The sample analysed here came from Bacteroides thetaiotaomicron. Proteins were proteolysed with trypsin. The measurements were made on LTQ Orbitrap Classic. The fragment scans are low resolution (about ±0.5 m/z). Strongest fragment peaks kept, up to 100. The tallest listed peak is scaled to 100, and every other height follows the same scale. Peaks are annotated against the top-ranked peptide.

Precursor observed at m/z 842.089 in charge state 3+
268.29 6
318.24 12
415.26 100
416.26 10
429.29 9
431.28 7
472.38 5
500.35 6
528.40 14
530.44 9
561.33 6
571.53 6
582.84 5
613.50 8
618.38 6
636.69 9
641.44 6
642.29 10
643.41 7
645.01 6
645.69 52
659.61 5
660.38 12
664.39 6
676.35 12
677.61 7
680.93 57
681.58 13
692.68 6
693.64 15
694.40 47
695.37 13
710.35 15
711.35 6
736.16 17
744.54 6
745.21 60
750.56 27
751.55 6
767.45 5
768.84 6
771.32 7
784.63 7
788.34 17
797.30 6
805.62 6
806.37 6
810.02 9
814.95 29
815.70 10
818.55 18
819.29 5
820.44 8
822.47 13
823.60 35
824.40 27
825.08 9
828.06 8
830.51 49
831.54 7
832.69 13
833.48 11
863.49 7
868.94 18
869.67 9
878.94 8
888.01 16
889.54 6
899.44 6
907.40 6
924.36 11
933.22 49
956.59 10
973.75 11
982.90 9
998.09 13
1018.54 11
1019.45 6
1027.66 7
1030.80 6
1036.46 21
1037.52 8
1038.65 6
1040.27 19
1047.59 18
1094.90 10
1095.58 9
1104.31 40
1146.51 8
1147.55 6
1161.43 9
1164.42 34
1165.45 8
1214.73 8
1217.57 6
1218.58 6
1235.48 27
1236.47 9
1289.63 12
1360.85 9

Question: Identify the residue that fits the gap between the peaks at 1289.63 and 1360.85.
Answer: Gap: 71.22 | Match: alanine (A) | Residue mass: 71.04

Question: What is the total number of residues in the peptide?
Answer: It has 24 residues.

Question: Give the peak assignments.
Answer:
318.24: y3
431.28: y4
530.44: y5
750.56: y7
863.49: y8
1289.63: y13
645.69: y13^2+
1360.85: y14
680.93: y14^2+
745.21: y15^2+
818.55: y16^2+
868.94: y17^2+
933.22: y18^2+
982.90: y19^2+
1040.27: y20^2+
561.33: b5
660.38: b6
788.34: b7
889.54: b8
1036.46: b9
1164.42: b10
1235.48: b11
767.45: b14^2+
888.01: b17^2+
998.09: b19^2+
1047.59: b20^2+
1104.31: b21^2+
1161.43: b22^2+
676.35: y6-NH3
642.29: b6-H2O
771.32: b7-NH3
1018.54: b9-H2O
1146.51: b10-H2O
1217.57: b11-H2O
822.47: b16-H2O^2+
878.94: b17-H2O^2+
751.55: y7 M+1
1037.52: b9 M+1
1165.45: b10 M+1
1236.47: b11 M+1

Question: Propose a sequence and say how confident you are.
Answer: MNTVDVQTFQAPNSGALGYVLNGK - 99%

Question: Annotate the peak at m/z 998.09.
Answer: m/z 998.09 represents b19^2+, namely the first 19 residues (MNTVDVQTFQAPNSGALGY), charge 2+.

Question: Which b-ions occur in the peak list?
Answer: b5, b6, b7, b8, b9, b10, b11, b14, b17, b19, b20, b21 and b22.

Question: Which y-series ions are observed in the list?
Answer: y3, y4, y5, y7, y8, y13, y14, y15, y16, y17, y18, y19 and y20.